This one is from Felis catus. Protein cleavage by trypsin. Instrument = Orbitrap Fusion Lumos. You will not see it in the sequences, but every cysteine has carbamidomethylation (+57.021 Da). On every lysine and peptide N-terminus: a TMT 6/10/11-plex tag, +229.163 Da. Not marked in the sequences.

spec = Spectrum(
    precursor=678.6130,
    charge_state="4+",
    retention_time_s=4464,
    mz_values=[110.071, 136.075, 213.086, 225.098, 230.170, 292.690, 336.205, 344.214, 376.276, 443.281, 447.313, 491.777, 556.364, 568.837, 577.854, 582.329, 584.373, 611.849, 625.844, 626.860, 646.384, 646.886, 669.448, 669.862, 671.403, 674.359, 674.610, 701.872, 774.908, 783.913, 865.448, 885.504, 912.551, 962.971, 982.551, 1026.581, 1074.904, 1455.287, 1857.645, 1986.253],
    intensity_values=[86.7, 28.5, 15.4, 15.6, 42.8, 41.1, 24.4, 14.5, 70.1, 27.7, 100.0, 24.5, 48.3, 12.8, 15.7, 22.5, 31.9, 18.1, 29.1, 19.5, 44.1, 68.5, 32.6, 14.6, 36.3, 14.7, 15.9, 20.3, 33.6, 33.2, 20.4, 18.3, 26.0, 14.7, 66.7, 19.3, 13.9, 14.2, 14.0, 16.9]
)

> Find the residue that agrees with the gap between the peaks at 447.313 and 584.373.
Gap 137.060: histidine (H), residue mass 137.059.

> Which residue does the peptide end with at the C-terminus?
The residue is lysine (K).

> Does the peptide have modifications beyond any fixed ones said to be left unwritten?
None.

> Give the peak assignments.
- y1 +K, 376.276
- y2 +A, 447.313
- y3 +H, 584.373
- y3 2+, 292.690
- y4 +S, 671.403
- y4 2+, 336.205
- y6 +DV, 885.504
- y7 +P, 982.551
- y7 2+, 491.777
- b1 +N, 344.214
- b2 +V, 443.281
- b3 +I, 556.364
- b4 +I, 669.448
- b6 +WG, 912.551
- b8 2+ +NH, 582.329
- b9 2+ +S, 625.844
- b12 2+ +STQ, 783.913
- b13 2+ +Y, 865.448
- b15-NH3 2+, 962.971
- prec-NH3 4+, 674.359
- internal-PD, 213.086
- internal-HS, 225.098
- immonium H, 110.071
- immonium Y, 136.075
- cleaved tag, 230.170
- prec-NH3 4+ isotope, 674.610

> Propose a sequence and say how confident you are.
NVIIWGNHSSTQYPDVSHAK
Est. probability: 0.99

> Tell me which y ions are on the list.
y1, y2, y3, y4, y6 and y7.